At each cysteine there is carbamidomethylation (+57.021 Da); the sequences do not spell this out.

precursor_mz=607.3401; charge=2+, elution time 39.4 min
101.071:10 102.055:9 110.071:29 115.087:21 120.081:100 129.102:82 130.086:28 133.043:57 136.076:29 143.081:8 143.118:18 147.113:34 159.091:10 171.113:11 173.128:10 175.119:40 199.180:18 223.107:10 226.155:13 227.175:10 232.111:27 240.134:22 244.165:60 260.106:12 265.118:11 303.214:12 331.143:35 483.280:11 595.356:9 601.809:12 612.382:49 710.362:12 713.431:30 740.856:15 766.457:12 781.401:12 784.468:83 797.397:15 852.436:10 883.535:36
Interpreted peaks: 175.12 y1 +R; 612.38 y5; 713.43 y6 +T; 784.47 y7 +A; 883.54 y8 +V; 171.11 b2 +GL; 331.14 b3 +C; 595.36 y5-NH3; 766.46 y7-H2O; 143.12 a2; 101.07 immonium Q; 133.04 immonium C(cam)
Best match: GLCVATPVQLR
Estimated confidence: very high, 99%
Modifications: only the fixed ones
Theoretical neutral mass: 1212.6649 Da
Error: +0.6 ppm
Matched intensity: 38%
Cleavages seen: 6 of 10
Stretches of unproven order: G1-L2, P7-L10

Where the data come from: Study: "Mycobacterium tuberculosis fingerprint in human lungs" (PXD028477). Species listed for the study: Homo sapiens and Mycobacterium tuberculosis H37Rv. Proof-of-concept study testing whether pulmonary tuberculosis can be diagnosed from exhaled breath condensate (EBC) by detecting Mycobacterium tuberculosis lipids, lipoarabinomannan and proteins. Label-free proteomics compared individual EBCs from smear-positive adult TB patients and culture- or smear-positive children with healthy adults, healthy children and adults with bacterial pneumonia, and followed some children during anti-TB treatment. The proteins had been digested by trypsin. The experiment used Q Exactive HF-X as its mass spectrometer.